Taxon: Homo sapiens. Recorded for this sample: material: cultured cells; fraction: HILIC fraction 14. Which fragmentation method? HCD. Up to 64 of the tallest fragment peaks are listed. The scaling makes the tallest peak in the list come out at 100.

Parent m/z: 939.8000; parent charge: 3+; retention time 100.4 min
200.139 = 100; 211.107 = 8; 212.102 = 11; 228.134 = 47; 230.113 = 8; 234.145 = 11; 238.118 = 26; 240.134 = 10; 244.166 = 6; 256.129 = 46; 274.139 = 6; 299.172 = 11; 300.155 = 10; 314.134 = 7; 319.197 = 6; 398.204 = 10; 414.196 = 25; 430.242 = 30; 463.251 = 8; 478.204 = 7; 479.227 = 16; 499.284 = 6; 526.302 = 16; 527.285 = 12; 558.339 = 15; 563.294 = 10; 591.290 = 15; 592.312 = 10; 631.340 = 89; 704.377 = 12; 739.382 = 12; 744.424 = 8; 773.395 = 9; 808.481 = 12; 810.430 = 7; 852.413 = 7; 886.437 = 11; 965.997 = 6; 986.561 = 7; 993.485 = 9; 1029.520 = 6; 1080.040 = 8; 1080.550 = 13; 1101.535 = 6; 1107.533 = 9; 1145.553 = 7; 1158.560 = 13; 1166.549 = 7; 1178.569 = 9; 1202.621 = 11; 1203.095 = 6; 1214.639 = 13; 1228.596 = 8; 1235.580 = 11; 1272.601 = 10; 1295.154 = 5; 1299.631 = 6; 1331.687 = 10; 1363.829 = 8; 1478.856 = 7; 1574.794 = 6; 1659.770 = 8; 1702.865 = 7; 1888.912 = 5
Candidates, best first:
- NIADLMTQAGVEELESENKIPATQKS via the M+1 peak	moderate
- NIADLMTQ(deam)AGVEELESENKIPATQKS	very weak
A deamidated peptide is hard to tell from a heavier isotope of the unmodified one.
Observed mass: 2816.378 Da (M+1 peak)
Identified fragments for the first candidate:
* 200.139 = a2
* 631.340 = y6
* 228.134 = b2
* 414.196 = b4
* 526.302 = int. PATQK
* 1080.550 = y20(2+) iso1
* 527.285 = b5
* 1202.621 = y11
* 234.145 = y2
* 299.172 = b3
* 212.102 = int. TQ-H2O
* 1331.687 = y12
* 300.155 = int. IAD
* 398.204 = int. PATQ
* 230.113 = int. TQ
* 463.251 = y4
* 1080.040 = y20(2+)
* 744.424 = y7
* 211.107 = b2-NH3
* 1702.865 = y15
* 1145.553 = y21(2+)
* 986.561 = y9
* 499.284 = a5
* 1029.520 = y19(2+)
* 1295.154 = y24(2+)